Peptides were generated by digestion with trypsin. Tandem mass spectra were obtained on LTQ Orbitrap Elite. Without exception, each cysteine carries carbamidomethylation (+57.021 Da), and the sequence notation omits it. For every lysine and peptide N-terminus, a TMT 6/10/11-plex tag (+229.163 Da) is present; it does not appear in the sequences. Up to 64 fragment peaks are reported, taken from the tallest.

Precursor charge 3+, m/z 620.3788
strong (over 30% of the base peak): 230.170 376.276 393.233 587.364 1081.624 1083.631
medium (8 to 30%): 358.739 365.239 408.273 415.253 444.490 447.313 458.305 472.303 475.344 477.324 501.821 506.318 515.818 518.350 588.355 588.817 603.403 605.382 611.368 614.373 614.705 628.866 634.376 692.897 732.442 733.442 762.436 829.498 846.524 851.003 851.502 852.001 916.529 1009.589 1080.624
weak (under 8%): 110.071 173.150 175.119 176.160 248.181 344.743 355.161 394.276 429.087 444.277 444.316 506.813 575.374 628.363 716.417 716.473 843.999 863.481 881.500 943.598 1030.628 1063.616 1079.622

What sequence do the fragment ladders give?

The precursor ion (m/z 620.3788, charge 3+) has a neutral mass of 1858.115 Da.

y ladder, starting at 19.018 for water plus a proton, read from the C-terminus:
y1 376.276: +357.258 = K(+229.16)
y2 475.344: +99.068 = V
y3 603.403: +128.059 = Q
y4 732.442: +129.039 = E
y5 829.498: +97.056 = P
y6 916.529: +87.031 = S
Going from the last y ion to the whole peptide (MH+): 942.59 = an unread stretch

b series, reading in from the N-terminus, initial value a proton (1.007):
b2 716.473: +715.466 = tentatively E + K(+229.16), after taking off the terminal +229.16, order unknown
b4 943.598: +227.125 = tentatively A + R, or L/I + N, or Q + V, order unknown
b5 1030.628: +87.030 = S

From these steps alone: (715.466 Da)(227.125 Da)SPEQVK.

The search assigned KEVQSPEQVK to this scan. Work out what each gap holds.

(+229.16)-K(+229.16)E accounts for the 715.466 gap (calc. 715.463).
VQ accounts for the 227.125 gap (calc. 227.127).
Calculated mass 1858.113 Da; observed 1858.115 Da.

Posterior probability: 99%
Peak labels: 376.276 [y1]; 475.344 [y2]; 603.403 [y3]; 732.442 [y4]; 829.498 [y5]; 415.253 [y5^2+]; 916.529 [y6]; 716.473 [b2]; 358.739 [b2^2+]; 408.273 [b3^2+]; 943.598 [b4]; 472.303 [b4^2+]; 1030.628 [b5]; 515.818 [b5^2+]; 628.866 [b7^2+]; 692.897 [b8^2+]; 506.813 [b5-H2O^2+]; 614.373 [parent-H2O^3+]; 614.705 [parent-NH3^3+]; 355.161 [PEQ internal]; 230.170 [intact tag]